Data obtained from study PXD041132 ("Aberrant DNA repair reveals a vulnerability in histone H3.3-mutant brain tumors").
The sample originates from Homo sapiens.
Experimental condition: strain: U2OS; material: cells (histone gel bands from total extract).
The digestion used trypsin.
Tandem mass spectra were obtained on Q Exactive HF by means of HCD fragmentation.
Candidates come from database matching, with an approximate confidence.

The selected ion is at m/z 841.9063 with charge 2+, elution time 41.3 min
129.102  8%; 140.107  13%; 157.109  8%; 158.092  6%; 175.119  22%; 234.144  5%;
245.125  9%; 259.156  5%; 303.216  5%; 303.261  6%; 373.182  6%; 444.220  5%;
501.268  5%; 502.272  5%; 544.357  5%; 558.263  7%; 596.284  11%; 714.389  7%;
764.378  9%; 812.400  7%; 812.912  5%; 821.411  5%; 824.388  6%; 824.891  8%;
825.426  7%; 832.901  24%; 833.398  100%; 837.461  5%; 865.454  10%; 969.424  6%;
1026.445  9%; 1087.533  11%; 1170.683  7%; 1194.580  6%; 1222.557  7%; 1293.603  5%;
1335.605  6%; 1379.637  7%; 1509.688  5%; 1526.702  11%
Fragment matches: 175.119 y1 +R, 714.389 y8, 1087.533 y11 +QMN, 1379.637 y13 +YE, 1526.702 y14 +F, 596.284 b4, 969.424 b7 +QMN, 1026.445 b8 +G, 1222.557 b10 +PV, 1293.603 b11 +A, 157.109 y1-H2O, 158.092 y1-NH3, 245.125 y2-NH3, 373.182 y4-NH3, 444.220 y5-NH3, 1509.688 y14-NH3, 832.901 prec-H2O 2+, 833.398 prec-NH3 2+
Assignment: RFYEQMNGPVAGASR
ID confidence: 0.99
Modified residues: none
Chemical formula: C72H111N23O22S
Mass error: -0.8 ppm
Matched intensity: 64%
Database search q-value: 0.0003
From protein: Elongation factor 1-delta (EEF1D, P29692)
Protein positions: 24-38
Taxon: Homo sapiens
Residues whose order the peaks leave open: Y3-E4, Q5-N7, P9-V10, G12-S14